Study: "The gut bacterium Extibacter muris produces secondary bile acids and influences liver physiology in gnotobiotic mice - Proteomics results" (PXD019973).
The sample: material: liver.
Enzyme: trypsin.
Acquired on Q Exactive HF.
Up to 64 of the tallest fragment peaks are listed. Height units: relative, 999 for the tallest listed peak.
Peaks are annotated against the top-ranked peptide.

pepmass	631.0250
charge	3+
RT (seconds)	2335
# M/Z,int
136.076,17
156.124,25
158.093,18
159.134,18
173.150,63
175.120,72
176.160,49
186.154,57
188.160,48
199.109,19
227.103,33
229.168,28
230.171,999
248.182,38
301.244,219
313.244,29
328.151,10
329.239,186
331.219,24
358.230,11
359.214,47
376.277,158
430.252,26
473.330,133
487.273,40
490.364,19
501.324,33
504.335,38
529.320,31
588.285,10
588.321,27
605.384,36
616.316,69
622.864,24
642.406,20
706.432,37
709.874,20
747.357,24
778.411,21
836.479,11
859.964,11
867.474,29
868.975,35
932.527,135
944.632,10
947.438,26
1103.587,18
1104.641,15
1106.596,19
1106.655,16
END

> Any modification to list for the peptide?
Yes, the peptide has a TMT 6/10/11-plex tag on the N-terminus, a TMT 6/10/11-plex tag on K8 and a TMT 6/10/11-plex tag on K10.

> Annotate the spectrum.
230.171: cleaved tag; 331.219: a1; 359.214: b1; 376.277: y1; 473.330: y2; 487.273: b2; 588.321: a3; 616.316: b3; 709.874: b8++; 747.357: b4; 944.632: y4; 947.438: b6

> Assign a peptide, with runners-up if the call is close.
[+229.1629]-EQEMAENK[+229.1629]PK[+229.1629]
Chance of being right: 99%

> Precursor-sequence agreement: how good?
The error is +2.2 ppm relative to the theoretical m/z of 631.0236.